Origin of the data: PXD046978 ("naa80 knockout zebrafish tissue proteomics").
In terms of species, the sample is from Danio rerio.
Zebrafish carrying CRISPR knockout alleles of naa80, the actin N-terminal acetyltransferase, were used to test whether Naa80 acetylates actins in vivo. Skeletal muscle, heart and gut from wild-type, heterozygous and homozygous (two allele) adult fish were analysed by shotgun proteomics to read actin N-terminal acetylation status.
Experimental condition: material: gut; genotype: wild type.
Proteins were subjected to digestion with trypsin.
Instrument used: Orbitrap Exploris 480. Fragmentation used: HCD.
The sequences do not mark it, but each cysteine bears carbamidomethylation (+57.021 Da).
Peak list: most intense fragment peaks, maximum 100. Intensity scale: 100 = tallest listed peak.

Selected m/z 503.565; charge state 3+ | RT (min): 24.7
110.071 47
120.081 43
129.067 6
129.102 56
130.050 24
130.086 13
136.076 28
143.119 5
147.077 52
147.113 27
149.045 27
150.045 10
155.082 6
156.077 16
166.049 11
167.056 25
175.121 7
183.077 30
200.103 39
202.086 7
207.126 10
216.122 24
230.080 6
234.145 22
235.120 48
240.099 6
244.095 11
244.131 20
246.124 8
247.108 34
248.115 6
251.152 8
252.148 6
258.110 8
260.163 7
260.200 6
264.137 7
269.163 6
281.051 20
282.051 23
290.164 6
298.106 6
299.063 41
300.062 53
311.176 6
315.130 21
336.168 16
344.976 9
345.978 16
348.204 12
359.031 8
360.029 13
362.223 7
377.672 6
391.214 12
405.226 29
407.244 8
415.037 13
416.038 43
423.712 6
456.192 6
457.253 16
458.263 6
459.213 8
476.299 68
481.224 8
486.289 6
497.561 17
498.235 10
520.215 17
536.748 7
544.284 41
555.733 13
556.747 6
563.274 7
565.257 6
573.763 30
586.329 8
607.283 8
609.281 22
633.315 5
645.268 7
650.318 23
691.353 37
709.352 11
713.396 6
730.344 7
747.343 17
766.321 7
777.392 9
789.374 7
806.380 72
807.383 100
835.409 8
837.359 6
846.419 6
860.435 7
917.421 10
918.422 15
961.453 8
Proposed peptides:
1. QYAGQDHEQAFSK | 99%
Modifications: none; Formula: C65H93N19O23; Bonds covered: 7 of 12; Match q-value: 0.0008; From protein: Sigma non-opioid intracellular receptor 1 (sigmar1, Q7ZWG9); Position in protein: 46-58; Species: Danio rerio; Observed mass: 1507.673 Da
Fragment ions: 110.071 imm H, 120.081 imm F, 129.102 y1-H2O, 130.086 y1-NH3, 136.076 imm Y, 147.113 y1, 234.145 y2, 264.137 a2, 423.712 y7++, 456.192 b8-H2O++, 481.224 y8++, 497.561 precursor-H2O+++, 520.215 b9-H2O++, 555.733 b10-H2O++, 565.257 y10-NH3++, 573.763 y10++, 609.281 y11++, 645.268 b6-H2O, 709.352 y6, 846.419 y7